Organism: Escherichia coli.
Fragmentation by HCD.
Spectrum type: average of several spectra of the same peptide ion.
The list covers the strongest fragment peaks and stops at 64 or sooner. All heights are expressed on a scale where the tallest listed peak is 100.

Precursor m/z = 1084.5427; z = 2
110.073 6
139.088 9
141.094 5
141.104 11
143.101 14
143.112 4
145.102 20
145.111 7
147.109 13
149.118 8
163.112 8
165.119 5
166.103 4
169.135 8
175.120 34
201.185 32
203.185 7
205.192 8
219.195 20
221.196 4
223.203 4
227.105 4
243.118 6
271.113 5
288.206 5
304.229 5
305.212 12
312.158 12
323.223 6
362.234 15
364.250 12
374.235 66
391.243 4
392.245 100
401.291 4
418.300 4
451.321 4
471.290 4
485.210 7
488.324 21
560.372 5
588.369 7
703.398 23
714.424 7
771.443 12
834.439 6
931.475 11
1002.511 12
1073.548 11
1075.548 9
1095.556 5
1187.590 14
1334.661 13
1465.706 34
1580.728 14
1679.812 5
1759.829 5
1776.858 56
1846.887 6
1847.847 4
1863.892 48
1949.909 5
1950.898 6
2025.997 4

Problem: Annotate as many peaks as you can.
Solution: 175.12: y1 +R; 288.21: y2 +I; 401.29: y3 +L; 488.32: y4 +S; 714.42: y6 +PE; 771.44: y7 +G; 931.48: y8 +C[Carbamidomethyl]; 1002.51: y9 +A; 1073.55: y10 +A; 1187.59: y11 +N; 1334.66: y12 +F; 1465.71: y13 +M; 1580.73: y14 +D; 1679.81: y15 +V; 1776.86: y16 +P; 392.25: b1 +[iTRAQ8plex]-S; 588.37: b3 +PV; 703.40: b4 +D; 834.44: b5 +M; 1095.56: b7 +FN; 1759.83: y16-NH3; 471.29: b2-H2O; 364.25: a1; 560.37: a3; 1075.55: p-H2O++; 227.11: PE internal; 312.16: PVD internal; 305.21: cleaved tag

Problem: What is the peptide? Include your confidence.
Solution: [iTRAQ8plex]-SPVDMFNAAC[Carbamidomethyl]GPESLIR, confident

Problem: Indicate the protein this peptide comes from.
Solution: Inner membrane protein YagU (yagU, P0AAA1), residues 43 to 59.